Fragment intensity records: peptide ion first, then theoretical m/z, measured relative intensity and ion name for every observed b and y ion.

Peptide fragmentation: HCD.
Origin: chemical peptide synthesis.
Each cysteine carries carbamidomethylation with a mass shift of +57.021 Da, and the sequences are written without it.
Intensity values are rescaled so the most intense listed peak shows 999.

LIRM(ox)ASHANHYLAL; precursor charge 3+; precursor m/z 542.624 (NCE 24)
574.293[999] [b10(2+)]
655.825[893] [b11(2+)]
712.367[893] [b12(2+)]
747.885[680] [b13(2+)]
203.139[531] [y2]
132.102[340] [y1]
316.223[64] [y3]
413.224[64] [b7(2+)]
756.891[64] [y13(2+)]
448.742[21] [b8(2+)]
479.286[21] [y4]
801.425[21] [y7]

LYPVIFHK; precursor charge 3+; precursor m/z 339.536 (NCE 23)
370.726[999] [y6(2+)]
544.324[490] [y4]
643.393[310] [y5]
431.240[190] [y3]
277.155[140] [b2]
284.172[140] [y2]
452.258[140] [y7(2+)]
147.113[80] [y1]
740.445[60] [y6]
374.207[40] [b3]
473.276[30] [b4]
322.200[20] [y5(2+)]

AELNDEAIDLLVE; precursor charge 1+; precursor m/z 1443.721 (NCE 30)
743.321[999] [b7]
971.432[989] [b9]
543.241[739] [b5]
672.284[699] [b6]
1084.516[450] [b10]
314.171[380] [b3]
856.405[350] [b8]
201.087[230] [b2]

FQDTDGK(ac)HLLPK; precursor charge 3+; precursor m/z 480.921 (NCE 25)
583.314[999] [y10(2+)]
244.166[240] [y2]
276.134[210] [b2]
647.344[200] [y11(2+)]
417.763[140] [y7(2+)]
525.801[130] [y9(2+)]
607.393[60] [y5]
357.250[50] [y3]
470.334[40] [y4]
391.161[30] [b3]
147.113[20] [y1]
304.200[20] [y5(2+)]
486.215[20] [b8(2+)]
542.757[20] [b9(2+)]
834.520[20] [y7]
949.547[20] [y8]
607.236[10] [b5]

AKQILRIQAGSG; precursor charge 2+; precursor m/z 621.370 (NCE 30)
1042.600[999] [y10]
200.139[679] [b2]
914.542[629] [y9]
801.458[460] [y8]
328.198[400] [b3]
688.374[250] [y7]
583.854[220] [b11(2+)]
511.827[200] [b9(2+)]
585.851[200] [y11(2+)]
540.338[160] [b10(2+)]
710.467[160] [b6]
951.610[160] [b8]
441.282[150] [b4]
823.551[140] [b7]
163.071[130] [y2]
476.309[110] [b8(2+)]
291.130[90] [y4]
220.093[80] [y3]
419.188[70] [y5]
1079.668[60] [b10]
532.273[50] [y6]
1022.647[40] [b9]

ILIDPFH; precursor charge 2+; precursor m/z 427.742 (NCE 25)
628.309[999] [y5]
400.198[629] [y3]
227.175[480] [b2]
741.393[330] [y6]
515.225[280] [y4]
156.077[260] [y1]
303.145[50] [y2]
314.658[30] [y5(2+)]
371.200[20] [y6(2+)]

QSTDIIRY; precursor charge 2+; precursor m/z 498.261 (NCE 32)
451.266[999] [y3]
564.350[899] [y4]
679.377[729] [y5]
780.425[709] [y6]
338.182[519] [y2]
407.725[519] [b7(2+)]
867.457[370] [y7]
182.081[180] [y1]
216.098[90] [b2]
434.232[50] [y7(2+)]
282.679[20] [y4(2+)]
814.442[20] [b7]

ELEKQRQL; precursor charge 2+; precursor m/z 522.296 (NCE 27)
456.749[999] [b7(2+)]
544.320[999] [y4]
801.458[979] [y6]
401.233[889] [y6(2+)]
672.415[739] [y5]
457.775[689] [y7(2+)]
243.134[519] [b2]
336.711[310] [y5(2+)]
416.262[300] [y3]
784.431[280] [b6]
372.177[180] [b3]
260.160[130] [y2]
500.271[120] [b4]